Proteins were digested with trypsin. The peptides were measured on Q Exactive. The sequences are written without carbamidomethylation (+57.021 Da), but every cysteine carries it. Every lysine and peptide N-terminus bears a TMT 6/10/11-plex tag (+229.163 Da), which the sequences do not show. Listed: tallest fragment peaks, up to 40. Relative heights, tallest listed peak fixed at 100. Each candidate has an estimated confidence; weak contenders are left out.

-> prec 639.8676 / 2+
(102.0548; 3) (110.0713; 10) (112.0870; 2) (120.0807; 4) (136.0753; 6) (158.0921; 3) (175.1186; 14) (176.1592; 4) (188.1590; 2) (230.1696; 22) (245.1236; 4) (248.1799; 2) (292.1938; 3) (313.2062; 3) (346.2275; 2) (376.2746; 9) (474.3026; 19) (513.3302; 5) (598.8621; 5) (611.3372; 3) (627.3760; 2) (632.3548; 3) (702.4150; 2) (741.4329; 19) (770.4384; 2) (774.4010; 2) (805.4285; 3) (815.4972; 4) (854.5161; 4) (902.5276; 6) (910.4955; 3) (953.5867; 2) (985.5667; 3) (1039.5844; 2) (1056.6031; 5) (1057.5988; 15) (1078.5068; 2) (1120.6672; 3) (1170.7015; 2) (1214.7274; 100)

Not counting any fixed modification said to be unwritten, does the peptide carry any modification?
Yes (oxidation on M1).

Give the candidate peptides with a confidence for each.
- M[+15.9949]SIIDIVSR [0.99]

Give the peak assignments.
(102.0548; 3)[?] (110.0713; 10)[?] (112.0870; 2)[R-NH3 immonium] (120.0807; 4)[?] (136.0753; 6)[?] (158.0921; 3)[y1-NH3] (175.1186; 14)[y1] (176.1592; 4)[?] (188.1590; 2)[?] (230.1696; 22)[intact tag] (245.1236; 4)[y2-NH3] (248.1799; 2)[?] (292.1938; 3)[?] (313.2062; 3)[?] (346.2275; 2)[?] (376.2746; 9)[?] (474.3026; 19)[y4] (513.3302; 5)[?] (598.8621; 5)[?] (611.3372; 3)[?] (627.3760; 2)[?] (632.3548; 3)[?] (702.4150; 2)[y6] (741.4329; 19)[b5-CH4SO] (770.4384; 2)[?] (774.4010; 2)[?] (805.4285; 3)[b5] (815.4972; 4)[y7] (854.5161; 4)[b6-CH4SO] (902.5276; 6)[y8] (910.4955; 3)[?] (953.5867; 2)[b7-CH4SO] (985.5667; 3)[?] (1039.5844; 2)[?] (1056.6031; 5)[?] (1057.5988; 15)[?] (1078.5068; 2)[?] (1120.6672; 3)[?] (1170.7015; 2)[?] (1214.7274; 100)[?]

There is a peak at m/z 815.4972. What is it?
m/z 815.4972 is labelled y7, which refers to the last 7 residues (IIDIVSR), charge 1+.

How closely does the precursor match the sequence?
The theoretical m/z is 639.8681, which gives an error of -0.8 ppm.

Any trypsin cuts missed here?
It has none.